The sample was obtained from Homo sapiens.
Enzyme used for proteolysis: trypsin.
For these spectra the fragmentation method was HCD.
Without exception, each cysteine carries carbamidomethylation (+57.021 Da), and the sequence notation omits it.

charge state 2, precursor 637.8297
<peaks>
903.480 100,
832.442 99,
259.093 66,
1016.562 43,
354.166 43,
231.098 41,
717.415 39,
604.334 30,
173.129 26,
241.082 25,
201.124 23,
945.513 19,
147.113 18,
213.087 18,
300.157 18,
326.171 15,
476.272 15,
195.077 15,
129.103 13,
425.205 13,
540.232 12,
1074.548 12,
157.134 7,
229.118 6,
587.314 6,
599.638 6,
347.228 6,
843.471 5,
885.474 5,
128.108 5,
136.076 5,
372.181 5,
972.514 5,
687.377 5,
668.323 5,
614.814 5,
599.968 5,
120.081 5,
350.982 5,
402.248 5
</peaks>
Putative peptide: EELADLQETVK
Conf.: 0.99
Elemental formula: C54H91N13O22
Theoretical neutral mass: 1273.6402 Da
Precursor mass error: +3.7 ppm
Explained intensity: 81%
Source protein: Leucine-rich repeat flightless-interacting protein 2 (LRRFIP2, Q9Y608)
Location: 509-519
Neutral mass: 1273.645 Da
Order not fixed by the main ion series: T9-V10
Matched peaks:
y(1)-H2O 129.103
y(1) 147.113
internal TV-CO 173.129
internal TV 201.124
internal DL 229.118
a(2) 231.098
b(2)-H2O 241.082
b(2) 259.093
internal LAD 300.157
y(3) 347.228
b(3)-H2O 354.166
b(3) 372.181
b(4)-H2O 425.205
y(4) 476.272
b(5)-H2O 540.232
y(5) 604.334
y(6) 717.415
y(7) 832.442
y(8)-H2O 885.474
y(8) 903.480
y(9) 1016.562